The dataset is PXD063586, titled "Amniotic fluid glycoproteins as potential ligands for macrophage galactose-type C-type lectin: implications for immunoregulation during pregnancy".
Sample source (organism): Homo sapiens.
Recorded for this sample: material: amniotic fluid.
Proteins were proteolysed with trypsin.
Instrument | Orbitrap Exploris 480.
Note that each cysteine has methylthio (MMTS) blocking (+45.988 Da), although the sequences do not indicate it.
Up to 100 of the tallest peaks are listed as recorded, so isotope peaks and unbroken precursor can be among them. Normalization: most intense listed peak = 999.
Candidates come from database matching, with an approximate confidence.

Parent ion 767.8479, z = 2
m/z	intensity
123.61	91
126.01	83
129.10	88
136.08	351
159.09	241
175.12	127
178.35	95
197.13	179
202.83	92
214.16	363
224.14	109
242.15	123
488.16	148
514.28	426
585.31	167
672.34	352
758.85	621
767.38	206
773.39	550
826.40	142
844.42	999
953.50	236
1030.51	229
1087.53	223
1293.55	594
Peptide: QLGCGWATSAPGNAR (0.99)
PTMs: only the fixed ones
Elemental formula: C63H99N21O20S2
Monoisotopic mass: 1533.6817 Da
Share of listed intensity explained: 79%
Cleavages seen: 9 of 14
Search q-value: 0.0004
Protein match: Scavenger receptor cysteine-rich domain-containing protein DMBT1 (DMBT1, Q9UGM3)
Residues whose order the peaks leave open: Q1-L2, G3-C4, P11-A14
Peak identities: 175.12 [y_1 +R]; 514.28 [y_5]; 585.31 [y_6 +A]; 672.34 [y_7 +S]; 773.39 [y_8 +T]; 844.42 [y_9 +A]; 1030.51 [y_10 +W]; 1087.53 [y_11 +G]; 1293.55 [y_13 +GC]; 242.15 [b_2 +QL]; 826.40 [y_9-H2O]; 224.14 [b_2-H2O]; 488.16 [b_5-NH3]; 214.16 [a_2]; 758.85 [p-H2O++]; 159.09 [imm. W]